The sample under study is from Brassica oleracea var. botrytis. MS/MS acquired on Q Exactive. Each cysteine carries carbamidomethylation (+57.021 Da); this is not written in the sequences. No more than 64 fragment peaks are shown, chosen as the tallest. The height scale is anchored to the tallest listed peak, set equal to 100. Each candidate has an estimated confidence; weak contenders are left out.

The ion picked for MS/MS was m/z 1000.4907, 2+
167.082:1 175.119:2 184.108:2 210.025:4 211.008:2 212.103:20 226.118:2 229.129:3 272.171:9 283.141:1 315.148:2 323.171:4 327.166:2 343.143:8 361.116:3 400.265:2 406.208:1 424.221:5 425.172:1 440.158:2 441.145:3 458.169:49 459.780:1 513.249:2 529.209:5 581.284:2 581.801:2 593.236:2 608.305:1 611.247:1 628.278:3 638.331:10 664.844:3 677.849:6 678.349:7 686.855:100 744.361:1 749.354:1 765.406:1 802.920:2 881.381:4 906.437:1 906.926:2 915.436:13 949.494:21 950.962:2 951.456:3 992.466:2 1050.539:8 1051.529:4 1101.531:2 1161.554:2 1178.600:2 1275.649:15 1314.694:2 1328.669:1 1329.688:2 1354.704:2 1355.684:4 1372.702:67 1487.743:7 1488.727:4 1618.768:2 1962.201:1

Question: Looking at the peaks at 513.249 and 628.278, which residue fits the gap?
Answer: The gap comes to 115.029. The residue that fits is aspartate (D), residue mass 115.027.

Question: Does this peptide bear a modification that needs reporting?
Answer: Yes, this peptide has oxidation on M15.

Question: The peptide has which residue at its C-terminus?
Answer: Arginine, written R.

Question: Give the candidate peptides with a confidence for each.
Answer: VAPNMDPPQTPSAFM[Oxidation]KPR 99%

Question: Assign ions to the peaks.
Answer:
175.119  y1
184.108  int. PN-CO
212.103  int. PN
226.118  int. PQ
272.171  y2
283.141  int. APN
323.171  int. PPQ
327.166  int. PQT
343.143  int. PNM
361.116  int. NMD
400.265  y3
424.221  int. PPQT
458.169  int. PNMD
513.249  b5
581.284  y10-NH3++
608.305  int. PPQTPS
611.247  b6-NH3
628.278  b6
638.331  y11++
677.849  y12-H2O++
678.349  y12-NH3++
686.855  y12++
744.361  y13++
765.406  y6
906.437  y16-H2O++
906.926  y16-NH3++
915.436  y16++
949.494  y8
950.962  y17++
951.456  y17++ iso1
1050.539  y9
1051.529  y9 iso1
1178.600  y10
1275.649  y11
1354.704  y12-H2O
1355.684  y12-NH3
1372.702  y12
1487.743  y13
1488.727  y13 iso1
1618.768  y14

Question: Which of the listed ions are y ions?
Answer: y1, y2, y3, y6, y8, y9, y10, y11, y12, y13, y14, y16 and y17.

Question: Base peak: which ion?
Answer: m/z 686.855 corresponds to y12++, i.e. the last 12 residues (PPQTPSAFMKPR), charge 2+.

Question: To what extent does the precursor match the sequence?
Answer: Computed m/z 1000.4901, giving +0.6 ppm error.

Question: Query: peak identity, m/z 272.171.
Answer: The ion y2 accounts for m/z 272.171: the last 2 residues (PR), charge 1+.